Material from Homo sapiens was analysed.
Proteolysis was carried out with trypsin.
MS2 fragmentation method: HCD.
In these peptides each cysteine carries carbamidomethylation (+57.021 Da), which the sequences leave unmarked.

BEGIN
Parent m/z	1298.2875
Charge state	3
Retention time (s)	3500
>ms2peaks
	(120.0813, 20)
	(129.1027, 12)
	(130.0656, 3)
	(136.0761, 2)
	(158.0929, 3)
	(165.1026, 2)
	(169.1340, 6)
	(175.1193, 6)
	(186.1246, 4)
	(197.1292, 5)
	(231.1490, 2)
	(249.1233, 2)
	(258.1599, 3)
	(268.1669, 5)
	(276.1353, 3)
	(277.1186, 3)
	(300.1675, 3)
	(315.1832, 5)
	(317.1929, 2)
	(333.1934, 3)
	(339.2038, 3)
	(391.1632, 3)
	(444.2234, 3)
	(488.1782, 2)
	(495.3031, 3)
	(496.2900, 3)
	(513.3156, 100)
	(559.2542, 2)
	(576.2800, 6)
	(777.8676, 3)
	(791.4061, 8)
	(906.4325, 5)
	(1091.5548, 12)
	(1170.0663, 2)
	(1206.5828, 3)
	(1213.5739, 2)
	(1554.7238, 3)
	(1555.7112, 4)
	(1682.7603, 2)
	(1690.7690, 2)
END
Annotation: 175.1193 -> y1+, 317.1929 -> y3+, 513.3156 -> y5+, 791.4061 -> y7+, 906.4325 -> y8+, 1091.5548 -> y10+, 1206.5828 -> y11+, 1554.7238 -> y14+, 777.8676 -> y14++, 186.1246 -> b2+, 333.1934 -> b3+, 576.2800 -> b5+, 1170.0663 -> b18++, 1690.7690 -> b27++, 158.0929 -> y1-NH3+, 300.1675 -> y3-NH3+, 496.2900 -> y5-NH3+, 315.1832 -> b3-H2O+, 444.2234 -> b4-NH3+, 559.2542 -> b5-NH3+, 169.1340 -> internal-PV-CO, 197.1292 -> internal-PV, 249.1233 -> internal-FE-CO, 268.1669 -> internal-PVA, 276.1353 -> internal-FQ, 277.1186 -> internal-FE, 339.2038 -> internal-PVAA, 391.1632 -> internal-FQD, 120.0813 -> imm F, 136.0761 -> imm Y
Ranked matches: {"GKFQDNFEFVQWFKKFFDANYDGKDYDPVAAR": "90%"}
Mods: none | Chemical formula: C184H250N44O51 | Mass error: +2.2 ppm | Share of listed intensity explained: 87% | From protein: Microtubule-associated protein RP/EB family member 1 (MAPRE1, Q15691) | Residues: 99-130 | Neutral mass: 3891.841 Da | Residues the ladder does not order: G1-K2, Q4-D5, N6-D18, A19-Y21, G23-K24, Y26-D27, P28-V29